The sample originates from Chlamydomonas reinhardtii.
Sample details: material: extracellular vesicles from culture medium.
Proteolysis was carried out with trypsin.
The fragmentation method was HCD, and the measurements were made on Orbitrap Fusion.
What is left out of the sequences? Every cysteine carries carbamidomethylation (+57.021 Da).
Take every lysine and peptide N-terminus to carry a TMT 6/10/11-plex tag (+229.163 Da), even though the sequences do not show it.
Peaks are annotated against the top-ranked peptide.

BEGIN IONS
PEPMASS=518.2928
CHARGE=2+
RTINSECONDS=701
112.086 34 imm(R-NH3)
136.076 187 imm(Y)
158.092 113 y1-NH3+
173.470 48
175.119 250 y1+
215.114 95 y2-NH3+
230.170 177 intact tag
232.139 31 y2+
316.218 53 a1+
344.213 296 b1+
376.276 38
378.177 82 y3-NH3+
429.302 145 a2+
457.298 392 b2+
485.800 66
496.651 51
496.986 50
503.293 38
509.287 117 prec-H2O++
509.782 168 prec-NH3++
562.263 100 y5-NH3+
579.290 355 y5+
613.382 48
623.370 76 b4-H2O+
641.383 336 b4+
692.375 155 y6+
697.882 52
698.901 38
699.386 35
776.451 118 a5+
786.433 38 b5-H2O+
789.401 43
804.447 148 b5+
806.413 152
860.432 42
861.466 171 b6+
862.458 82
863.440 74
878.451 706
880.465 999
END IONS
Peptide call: NLPSYGR (prob. 0.98)
Chemical formula: C43[13C]4H75N12[15N]O13; Precursor error: -0.1 ppm; Organism: Chlamydomonas reinhardtii; Neutral mass: 1034.571 Da; Peptide ends: one end was not made by the enzyme